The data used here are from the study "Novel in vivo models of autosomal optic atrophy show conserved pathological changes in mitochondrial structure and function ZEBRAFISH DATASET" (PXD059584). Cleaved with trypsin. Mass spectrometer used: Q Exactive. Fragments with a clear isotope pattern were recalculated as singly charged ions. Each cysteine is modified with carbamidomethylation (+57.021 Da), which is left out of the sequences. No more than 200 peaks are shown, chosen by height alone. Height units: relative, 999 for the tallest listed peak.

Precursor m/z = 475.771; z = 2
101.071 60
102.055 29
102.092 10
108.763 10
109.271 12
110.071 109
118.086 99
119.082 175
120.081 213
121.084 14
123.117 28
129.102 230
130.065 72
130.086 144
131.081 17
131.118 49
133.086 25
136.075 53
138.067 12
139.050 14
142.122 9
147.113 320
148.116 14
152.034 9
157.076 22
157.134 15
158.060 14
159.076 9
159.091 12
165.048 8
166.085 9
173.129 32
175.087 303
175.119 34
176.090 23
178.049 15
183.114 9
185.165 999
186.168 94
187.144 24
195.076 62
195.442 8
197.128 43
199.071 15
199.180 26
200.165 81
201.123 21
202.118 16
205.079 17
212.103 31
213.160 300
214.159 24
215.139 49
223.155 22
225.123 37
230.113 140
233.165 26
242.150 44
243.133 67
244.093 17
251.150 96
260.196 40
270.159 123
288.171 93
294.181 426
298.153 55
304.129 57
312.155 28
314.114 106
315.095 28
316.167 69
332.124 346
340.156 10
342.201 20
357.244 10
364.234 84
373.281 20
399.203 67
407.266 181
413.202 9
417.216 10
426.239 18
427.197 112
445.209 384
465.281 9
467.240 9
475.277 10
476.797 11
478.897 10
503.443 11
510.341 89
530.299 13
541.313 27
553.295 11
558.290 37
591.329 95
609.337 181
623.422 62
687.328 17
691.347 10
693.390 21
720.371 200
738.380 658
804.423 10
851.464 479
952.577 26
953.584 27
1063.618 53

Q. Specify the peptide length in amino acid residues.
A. The peptide has 7 residues.

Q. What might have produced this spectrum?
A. VLEW[+15.9949]IFK (0.90)

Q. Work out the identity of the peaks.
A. 102.06 is E immonium, 120.08 is F immonium, 121.08 is F immonium iso1, 129.10 is y1-18, 130.09 is y1-17, 147.11 is y1, 148.12 is y1 iso1, 159.09 is W immonium, 185.17 is a2, 186.17 is a2 iso1, 213.16 is b2, 215.14 is int(LE-28), 225.12 is int(LE-18), 243.13 is int(LE), 288.17 is int(W[+15.9949]I-28), 294.18 is y2, 304.13 is int(EW[+15.9949]-28), 314.11 is int(EW[+15.9949]-18), 316.17 is int(W[+15.9949]I), 332.12 is int(EW[+15.9949]), 342.20 is b3, 407.27 is y3, 426.24 is y6^2+, 427.20 is int(LEW[+15.9949]-18), 445.21 is int(LEW[+15.9949]), 558.29 is int(LEW[+15.9949]I), 591.33 is y4-18, 609.34 is y4, 720.37 is y5-18, 738.38 is y5, 804.42 is b6, 851.46 is y6

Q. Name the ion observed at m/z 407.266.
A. The ion at m/z 407.266 is y3, corresponding to the last 3 residues (IFK), charge 1+.

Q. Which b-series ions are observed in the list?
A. b2, b3 and b6.